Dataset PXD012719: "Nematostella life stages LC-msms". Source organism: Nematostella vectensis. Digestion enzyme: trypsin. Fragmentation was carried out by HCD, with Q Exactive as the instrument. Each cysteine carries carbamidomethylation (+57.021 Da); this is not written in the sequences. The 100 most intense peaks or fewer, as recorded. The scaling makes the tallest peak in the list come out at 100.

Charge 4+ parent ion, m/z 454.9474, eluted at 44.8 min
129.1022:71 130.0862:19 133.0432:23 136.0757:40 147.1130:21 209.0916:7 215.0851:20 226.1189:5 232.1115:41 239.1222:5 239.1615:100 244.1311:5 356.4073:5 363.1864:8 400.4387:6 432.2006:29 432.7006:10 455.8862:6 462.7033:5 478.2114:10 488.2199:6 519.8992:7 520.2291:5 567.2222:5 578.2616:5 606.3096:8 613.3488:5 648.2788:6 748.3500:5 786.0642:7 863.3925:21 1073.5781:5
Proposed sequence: CVDKCYQPCKDSEK (strong, 90%)
Calculated monoisotopic mass: 1815.7590 Da
Matched intensity: 63%
Bond coverage: 6 of 13
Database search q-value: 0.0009
From protein: Uncharacterized protein (NEMVEDRAFT_v1g243529, A7S8B2)
Residues: 296-309
Species: Nematostella vectensis
Observed mass: 1815.760 Da
Order taken from the database: C1-V2, D3-Q7, P8-C9, S12-E13
Ion assignments: y1-H2O 129.1022; y1-NH3 130.0862; a1 133.0432; imm(Y) 136.0757; y1 147.1130; int QP 226.1189; a2 232.1115; int DK 244.1311; y3 363.1864; y7++ 432.2006; y7++ isotope 432.7006; y4 478.2114; y12+++ 519.8992; y12+++ isotope 520.2291; int DKCY 567.2222; y5 606.3096; y7 863.3925